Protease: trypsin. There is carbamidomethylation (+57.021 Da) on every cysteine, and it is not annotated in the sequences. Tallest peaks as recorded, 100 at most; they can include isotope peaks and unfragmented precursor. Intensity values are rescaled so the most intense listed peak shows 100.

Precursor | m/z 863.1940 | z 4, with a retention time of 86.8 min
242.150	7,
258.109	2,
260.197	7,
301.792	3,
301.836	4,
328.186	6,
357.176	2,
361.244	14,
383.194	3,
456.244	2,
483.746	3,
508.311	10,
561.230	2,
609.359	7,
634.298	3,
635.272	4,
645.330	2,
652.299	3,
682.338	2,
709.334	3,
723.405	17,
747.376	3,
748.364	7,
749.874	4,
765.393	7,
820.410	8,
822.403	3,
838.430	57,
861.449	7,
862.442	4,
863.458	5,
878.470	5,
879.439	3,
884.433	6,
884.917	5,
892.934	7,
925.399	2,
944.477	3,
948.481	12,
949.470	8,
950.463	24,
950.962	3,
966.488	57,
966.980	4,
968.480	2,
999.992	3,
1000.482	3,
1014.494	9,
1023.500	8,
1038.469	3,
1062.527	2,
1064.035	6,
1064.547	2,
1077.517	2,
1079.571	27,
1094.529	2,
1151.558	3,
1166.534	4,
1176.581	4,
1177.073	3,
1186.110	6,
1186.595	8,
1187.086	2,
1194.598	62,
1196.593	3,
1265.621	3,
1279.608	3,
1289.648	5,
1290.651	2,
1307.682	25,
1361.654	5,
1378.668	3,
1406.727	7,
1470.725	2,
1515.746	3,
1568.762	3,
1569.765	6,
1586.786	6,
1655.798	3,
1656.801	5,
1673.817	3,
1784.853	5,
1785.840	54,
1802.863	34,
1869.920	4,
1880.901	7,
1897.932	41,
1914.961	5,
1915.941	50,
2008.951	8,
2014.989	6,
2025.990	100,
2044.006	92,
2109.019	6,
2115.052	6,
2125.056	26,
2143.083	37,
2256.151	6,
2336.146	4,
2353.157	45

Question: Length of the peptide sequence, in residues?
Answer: The peptide is 31 residues long.

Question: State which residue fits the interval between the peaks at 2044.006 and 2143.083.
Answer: The gap equals 99.077 and corresponds to valine (V), which has a residue mass of 99.068.

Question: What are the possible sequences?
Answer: QEGISHLLSEGLNHASELQVLDLQDNTFTLK
Match confidence: 0.99

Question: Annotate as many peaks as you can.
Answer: b19-H2O+ (2025.990); b19+ (2044.006); y10+ (1194.598); y7+ (838.430); y8+ (966.488); b17-NH3+ (1785.840); b18+ (1915.941); b22-H2O+ (2353.157); b18-H2O+ (1897.932); b20+ (2143.083); b17+ (1802.863); y9+ (1079.571); b20-H2O+ (2125.056); y11+ (1307.682); y6+ (723.405); y3+ (361.244); b9-NH3+ (948.481); y4+ (508.311); y7-H2O+ (820.410); y8-NH3+ (949.470); y2+ (260.197); b7-NH3+ (748.364); LQ internal (242.150); b17-H2O++ (892.934); b7+ (765.393); b8-NH3+ (861.449); y5+ (609.359); b15+ (1586.786); b15-NH3+ (1569.765); VLD internal (328.186); b21+ (2256.151); b22++ (1186.110); b13-NH3+ (1361.654); b16-NH3+ (1656.801); b8+ (878.470); b17-H2O+ (1784.853); y10-H2O+ (1176.581); b14-NH3++ (749.874); b6-NH3+ (635.272); b15-H2O+ (1568.762); b16-H2O+ (1655.798); b6+ (652.299); b14+ (1515.746); b7-H2O+ (747.376); b6-H2O+ (634.298); b16+ (1673.817); b7++ (383.194); y8++ (483.746); b11+ (1151.558); y11-H2O++ (645.330); b2+ (258.109); b10-NH3+ (1077.517); b10+ (1094.529); DLQ internal (357.176); QVLD internal (456.244)

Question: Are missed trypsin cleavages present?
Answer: No missed cleavages.

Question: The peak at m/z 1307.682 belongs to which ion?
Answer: mz=1307.682; ion=y11+; description=the last 11 residues (LDLQDNTFTLK), charge 1+

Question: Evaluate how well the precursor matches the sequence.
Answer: Computed m/z 863.1941, giving -0.2 ppm error.